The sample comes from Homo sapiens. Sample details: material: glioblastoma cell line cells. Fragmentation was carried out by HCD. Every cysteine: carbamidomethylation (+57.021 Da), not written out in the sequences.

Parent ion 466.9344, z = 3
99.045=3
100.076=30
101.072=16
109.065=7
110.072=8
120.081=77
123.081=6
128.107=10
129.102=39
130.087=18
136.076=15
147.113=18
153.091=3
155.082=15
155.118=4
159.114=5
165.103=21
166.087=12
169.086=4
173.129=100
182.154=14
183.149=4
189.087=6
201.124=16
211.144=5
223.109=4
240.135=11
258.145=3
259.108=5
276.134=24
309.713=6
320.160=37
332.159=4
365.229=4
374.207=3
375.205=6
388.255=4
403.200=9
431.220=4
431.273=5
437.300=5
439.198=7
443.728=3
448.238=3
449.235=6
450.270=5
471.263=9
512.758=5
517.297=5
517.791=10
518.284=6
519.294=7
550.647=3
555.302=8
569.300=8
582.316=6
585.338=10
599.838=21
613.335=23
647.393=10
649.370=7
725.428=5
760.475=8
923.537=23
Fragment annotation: 147.113 [y1]; 388.255 [y3]; 519.294 [y4]; 647.393 [y5]; 760.475 [y6]; 923.537 [y7]; 599.838 [y9(2+)]; 649.370 [y10(2+)]; 201.124 [b2]; 129.102 [y1-18]; 130.087 [y1-17]; 258.145 [y2-17]; 517.791 [y8-17(2+)]; 173.129 [a2]; 276.134 [FQ internal]; 375.205 [VFQ internal]; 439.198 [FQY internal]; 101.072 [Imm-Q]; 120.081 [Imm-F]; 136.076 [Imm-Y]
Peptide: TVFQYLKMLQK
Assignment confidence: 99%
Molecular formula: C66H107N15O16S | Share of listed intensity explained: 54% | Cleavages seen: 8 of 10 | From protein: Nardilysin (NRDC, O43847) | Location: 524-534 | Organism: Homo sapiens